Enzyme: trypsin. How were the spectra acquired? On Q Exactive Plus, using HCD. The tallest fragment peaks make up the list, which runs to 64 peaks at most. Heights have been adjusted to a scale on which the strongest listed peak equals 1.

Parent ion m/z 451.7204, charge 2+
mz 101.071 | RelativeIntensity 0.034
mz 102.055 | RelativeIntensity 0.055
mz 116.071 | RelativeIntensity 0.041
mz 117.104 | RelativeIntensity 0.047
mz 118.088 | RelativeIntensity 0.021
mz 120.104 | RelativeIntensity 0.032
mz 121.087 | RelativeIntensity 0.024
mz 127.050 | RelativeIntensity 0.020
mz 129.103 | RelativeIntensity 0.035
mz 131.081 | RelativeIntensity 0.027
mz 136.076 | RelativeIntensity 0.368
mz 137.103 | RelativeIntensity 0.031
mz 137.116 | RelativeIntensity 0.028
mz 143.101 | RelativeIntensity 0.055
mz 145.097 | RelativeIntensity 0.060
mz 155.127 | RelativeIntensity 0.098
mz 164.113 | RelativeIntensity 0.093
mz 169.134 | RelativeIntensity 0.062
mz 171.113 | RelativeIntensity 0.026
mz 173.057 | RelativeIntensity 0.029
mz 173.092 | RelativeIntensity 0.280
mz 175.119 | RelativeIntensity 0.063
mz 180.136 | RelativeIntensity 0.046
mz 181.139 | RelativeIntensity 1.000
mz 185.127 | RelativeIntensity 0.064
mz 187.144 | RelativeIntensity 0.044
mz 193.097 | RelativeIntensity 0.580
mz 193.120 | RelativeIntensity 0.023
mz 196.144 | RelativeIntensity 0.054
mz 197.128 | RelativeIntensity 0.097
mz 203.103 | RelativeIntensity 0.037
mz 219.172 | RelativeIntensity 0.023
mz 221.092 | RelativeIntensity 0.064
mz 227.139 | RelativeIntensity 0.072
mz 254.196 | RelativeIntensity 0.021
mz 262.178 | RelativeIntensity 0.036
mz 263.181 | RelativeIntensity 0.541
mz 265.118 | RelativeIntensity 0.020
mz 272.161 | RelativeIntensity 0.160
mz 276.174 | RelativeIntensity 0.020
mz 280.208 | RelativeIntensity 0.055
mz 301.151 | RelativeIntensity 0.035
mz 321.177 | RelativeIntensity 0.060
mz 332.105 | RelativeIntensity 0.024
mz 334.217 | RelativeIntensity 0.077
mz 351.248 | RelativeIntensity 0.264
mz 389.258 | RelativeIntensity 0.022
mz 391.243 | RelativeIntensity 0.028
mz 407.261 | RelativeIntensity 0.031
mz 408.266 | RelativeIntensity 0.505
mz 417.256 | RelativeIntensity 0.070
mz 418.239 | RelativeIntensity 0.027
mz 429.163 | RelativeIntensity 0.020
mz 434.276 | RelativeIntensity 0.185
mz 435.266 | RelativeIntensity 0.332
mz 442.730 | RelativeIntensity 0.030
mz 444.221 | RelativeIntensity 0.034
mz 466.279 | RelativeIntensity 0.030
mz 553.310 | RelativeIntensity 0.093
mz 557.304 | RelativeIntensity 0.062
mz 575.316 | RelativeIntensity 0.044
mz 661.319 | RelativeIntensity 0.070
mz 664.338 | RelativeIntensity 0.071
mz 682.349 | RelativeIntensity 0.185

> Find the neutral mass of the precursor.
A neutral mass of 901.426 Da follows from (m/z − 1.00728) × 2.

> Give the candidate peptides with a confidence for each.
GYESDPVK[Label:13C(6)15N(2)] [firm, 99%]

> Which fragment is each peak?
* 102.06 = immonium E
* 136.08 = immonium Y
* 137.12 = y1-H2O
* 155.13 = y1
* 193.10 = a2
* 221.09 = b2
* 254.20 = y2
* 351.25 = y3
* 429.16 = internal ESDP
* 466.28 = y4
* 553.31 = y5
* 664.34 = y6-H2O
* 682.35 = y6

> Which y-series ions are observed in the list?
y1, y2, y3, y4, y5 and y6.

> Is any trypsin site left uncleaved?
None were missed.